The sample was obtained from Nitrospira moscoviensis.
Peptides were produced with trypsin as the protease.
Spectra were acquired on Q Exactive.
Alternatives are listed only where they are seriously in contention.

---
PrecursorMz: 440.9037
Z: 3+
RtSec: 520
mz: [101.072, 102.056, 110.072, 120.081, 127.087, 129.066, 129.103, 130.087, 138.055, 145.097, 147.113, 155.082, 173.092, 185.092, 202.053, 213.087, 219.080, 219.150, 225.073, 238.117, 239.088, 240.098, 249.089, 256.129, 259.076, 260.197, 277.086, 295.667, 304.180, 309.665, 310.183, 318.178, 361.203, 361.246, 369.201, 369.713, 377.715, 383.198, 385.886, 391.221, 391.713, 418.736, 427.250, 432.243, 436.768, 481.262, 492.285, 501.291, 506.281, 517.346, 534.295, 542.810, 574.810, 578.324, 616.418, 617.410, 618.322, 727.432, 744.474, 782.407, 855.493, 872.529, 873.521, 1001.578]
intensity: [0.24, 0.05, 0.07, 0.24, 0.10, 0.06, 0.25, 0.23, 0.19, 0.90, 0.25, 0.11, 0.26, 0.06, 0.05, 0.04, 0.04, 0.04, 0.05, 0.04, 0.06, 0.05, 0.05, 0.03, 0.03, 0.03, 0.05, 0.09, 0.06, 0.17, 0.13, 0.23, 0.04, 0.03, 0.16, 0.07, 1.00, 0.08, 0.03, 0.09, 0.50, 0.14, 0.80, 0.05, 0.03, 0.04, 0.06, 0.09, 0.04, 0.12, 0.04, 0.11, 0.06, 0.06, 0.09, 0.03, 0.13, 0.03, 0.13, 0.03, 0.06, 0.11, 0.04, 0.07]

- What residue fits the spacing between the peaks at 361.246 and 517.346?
  Spacing 156.100 -> arginine (R), residue mass 156.101.

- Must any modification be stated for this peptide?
  Yes, oxidation on M3.

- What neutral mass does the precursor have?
  1319.689 Da; that is (m/z − 1.00728) times 3.

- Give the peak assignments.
  y1 +K (147.11), y2 +L (260.20), y3 +T (361.25), y4 +R (517.35), y5 +V (616.42), y6 +Q (744.47), y7 +Q (872.53), y7^2 (436.77), y8 +E (1001.58), y8^2 (501.29), y9^2 +M[Oxidation] (574.81), b2 +TA (173.09), y1-18 (129.10), y1-17 (130.09), y8-18^2 (492.29), y9-64^2 (542.81), b2-18 (155.08), b3-64 (256.13), a2 (145.10), imm Q (101.07), imm E (102.06)

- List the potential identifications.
  1. TAM[Oxidation]EQQVRTLK (high)

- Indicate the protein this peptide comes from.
  Uncharacterized protein (NITMOv2_0954, A0A0K2G8V4), residues 47 to 57.

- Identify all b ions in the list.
  b2.